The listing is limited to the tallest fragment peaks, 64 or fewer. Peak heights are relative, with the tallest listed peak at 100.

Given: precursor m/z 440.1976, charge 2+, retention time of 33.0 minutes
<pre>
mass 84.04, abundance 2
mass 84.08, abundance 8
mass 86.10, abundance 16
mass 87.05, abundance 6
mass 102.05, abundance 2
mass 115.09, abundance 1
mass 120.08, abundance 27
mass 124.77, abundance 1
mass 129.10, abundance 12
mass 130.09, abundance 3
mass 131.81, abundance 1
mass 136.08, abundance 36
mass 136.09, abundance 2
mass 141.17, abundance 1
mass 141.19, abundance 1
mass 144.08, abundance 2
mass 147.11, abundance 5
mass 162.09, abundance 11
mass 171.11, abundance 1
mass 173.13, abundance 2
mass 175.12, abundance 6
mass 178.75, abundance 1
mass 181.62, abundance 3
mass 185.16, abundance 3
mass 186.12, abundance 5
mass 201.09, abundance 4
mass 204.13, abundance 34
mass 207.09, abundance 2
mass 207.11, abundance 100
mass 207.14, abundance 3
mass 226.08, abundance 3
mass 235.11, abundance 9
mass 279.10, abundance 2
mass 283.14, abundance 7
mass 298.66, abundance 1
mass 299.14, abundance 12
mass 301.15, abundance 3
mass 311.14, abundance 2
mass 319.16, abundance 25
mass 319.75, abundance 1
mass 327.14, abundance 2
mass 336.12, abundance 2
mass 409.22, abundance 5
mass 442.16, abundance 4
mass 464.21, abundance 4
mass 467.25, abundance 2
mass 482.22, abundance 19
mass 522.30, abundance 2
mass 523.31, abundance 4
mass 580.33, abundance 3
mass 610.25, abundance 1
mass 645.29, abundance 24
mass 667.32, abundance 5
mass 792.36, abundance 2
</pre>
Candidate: SFYYDGK - 99%
Modified residues: none
Theoretical neutral mass: 878.3810 Da
Mass error: -0.4 ppm
Matched intensity: 77%
Bond coverage: 5 of 6
Cleavage: one end was not made by the enzyme
Order not shown by the fragments: S1-F2
Fragment assignments: y1 147.11, y2 204.13, y3 319.16, y4 482.22, y5 645.29, b2 235.11, y1-H2O 129.10, y1-NH3 130.09, y2-H2O 186.12, y3-H2O 301.15, y4-H2O 464.21, a2 207.11, internal YD 279.10, internal FY-CO 283.14, internal YY-CO 299.14, internal FY 311.14, internal YY 327.14, internal YDG 336.12, internal YYD 442.16, immonium K-NH3 84.08, immonium F 120.08, immonium Y 136.08

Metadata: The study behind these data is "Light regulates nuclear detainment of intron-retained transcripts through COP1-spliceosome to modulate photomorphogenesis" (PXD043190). The material is from Arabidopsis thaliana. The sample: genotype: DCS3 overexpression (HA tag); treatment: immunoprecipitation bait DCS3 (HA tag). The digest was prepared with trypsin. Spectra were recorded on Orbitrap Fusion using HCD fragmentation.